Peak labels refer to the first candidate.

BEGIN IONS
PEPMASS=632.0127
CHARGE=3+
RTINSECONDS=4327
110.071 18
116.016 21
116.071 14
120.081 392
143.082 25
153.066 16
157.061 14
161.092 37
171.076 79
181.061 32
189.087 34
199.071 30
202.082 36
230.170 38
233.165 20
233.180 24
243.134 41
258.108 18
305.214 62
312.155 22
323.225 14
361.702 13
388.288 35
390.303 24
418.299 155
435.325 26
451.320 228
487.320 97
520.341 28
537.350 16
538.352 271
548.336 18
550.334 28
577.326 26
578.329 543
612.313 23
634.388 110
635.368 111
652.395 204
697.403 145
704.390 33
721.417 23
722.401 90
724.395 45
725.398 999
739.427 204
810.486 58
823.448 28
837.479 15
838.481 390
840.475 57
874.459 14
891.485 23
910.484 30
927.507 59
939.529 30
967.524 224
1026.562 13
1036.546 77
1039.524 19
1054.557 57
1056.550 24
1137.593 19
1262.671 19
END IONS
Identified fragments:
ion	m/z
imm. F	120.081
ST-28 internal	161.092
ST-18 internal	171.076
ST internal	189.087
SN internal	202.082
LE internal	243.134
cleaved tag	305.214
y4-17(2+)	361.702
a1	390.303
b1	418.299
y1	451.320
y2-18	520.341
y2	538.352
a2	550.334
b2	578.329
y3-18	634.388
y3-17	635.368
y3	652.395
a3	697.403
y4-18	721.417
y4-17	722.401
b3	725.398
y4	739.427
a4	810.486
y5-17	823.448
b4	838.481
y5	840.475
y6-17	910.484
y6	927.507
a5	939.529
b5	967.524
a6	1026.562
b6-18	1036.546
y7-17	1039.524
b6	1054.557
y7	1056.550
b7-18	1137.593
Possible peptides:
#1 [TMTpro]-LC[Carbamidomethyl]FLESTSNSK[TMTpro] | confident, 99%
Mods: a TMTpro tag on the N-terminus, carbamidomethylation on C2 and a TMTpro tag on K11
Elemental formula: C70[13C]14H138N16[15N]4O26S
Calculated monoisotopic mass: 1893.0163 Da
Precursor error: -0.0 ppm
Matched intensity: 88%
Cleavages seen: 10 of 10
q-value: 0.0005
Protein's organism: Rattus norvegicus

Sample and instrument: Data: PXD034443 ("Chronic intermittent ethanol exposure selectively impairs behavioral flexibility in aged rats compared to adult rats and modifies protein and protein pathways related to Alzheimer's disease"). Sample source (organism): Rattus norvegicus. Sample details: material: hippocampus; time: aged (70 weeks old at start); tmt mix: ethanol gavage and water gavage rats; fraction: 13. The protein sample was treated with trypsin for digestion. Instrument of acquisition: Q Exactive HF.